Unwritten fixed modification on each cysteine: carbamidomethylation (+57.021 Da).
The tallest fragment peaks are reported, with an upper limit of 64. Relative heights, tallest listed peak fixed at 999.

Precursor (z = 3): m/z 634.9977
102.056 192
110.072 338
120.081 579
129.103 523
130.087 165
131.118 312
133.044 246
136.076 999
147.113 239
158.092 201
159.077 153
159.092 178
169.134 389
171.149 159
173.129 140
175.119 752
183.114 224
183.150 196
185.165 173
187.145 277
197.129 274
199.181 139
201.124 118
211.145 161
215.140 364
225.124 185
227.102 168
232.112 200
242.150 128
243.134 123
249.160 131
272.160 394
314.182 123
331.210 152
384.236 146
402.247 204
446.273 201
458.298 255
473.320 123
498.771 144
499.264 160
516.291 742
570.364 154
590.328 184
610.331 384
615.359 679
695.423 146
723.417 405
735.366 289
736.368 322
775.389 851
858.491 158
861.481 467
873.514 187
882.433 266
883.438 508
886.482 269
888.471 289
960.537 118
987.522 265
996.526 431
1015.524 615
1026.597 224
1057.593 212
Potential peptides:
  LNRPELYELCVNAGVR: 99%
Chemical formula: C82H135N25O25S
Theoretical neutral mass: 1901.9782 Da
Mass error: -3.6 ppm
Share of listed intensity explained: 43%
Cleavages seen: 11 of 15
From protein: Protein arginine N-methyltransferase 2 (ant-1, Q7SCW9)
Protein positions: 109-124
Organism: Neurospora crassa
Precursor neutral mass: 1901.971 Da
Fragment ions: immonium E at 102.056 | immonium C(cam) at 133.044 | immonium Y at 136.076 | y1-NH3+ at 158.092 | y1+ at 175.119 | y3-NH3+ at 314.182 | y3+ at 331.210 | b3+ at 384.236 | y4+ at 402.247 | y5-NH3+ at 499.264 | y5+ at 516.291 | b5+ at 610.331 | y6+ at 615.359 | a6+ at 695.423 | b6+ at 723.417 | y7+ at 775.389 | a7+ at 858.491 | b7+ at 886.482 | y8+ at 888.471 | a8+ at 987.522 | b8+ at 1015.524

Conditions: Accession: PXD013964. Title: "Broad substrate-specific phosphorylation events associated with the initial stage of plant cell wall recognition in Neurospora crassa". Sample organism: Neurospora crassa. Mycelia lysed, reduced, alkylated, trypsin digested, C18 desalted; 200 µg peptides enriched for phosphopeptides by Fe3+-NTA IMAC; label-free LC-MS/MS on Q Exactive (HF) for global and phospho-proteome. Experimental condition: strain: FGSC 2489; genotype: wild type; medium: Vogel's salts, pre-grown on 2% sucrose; treatment: cellobiose; dose: 0.5%; time: 2 minute. The sample was digested using trypsin.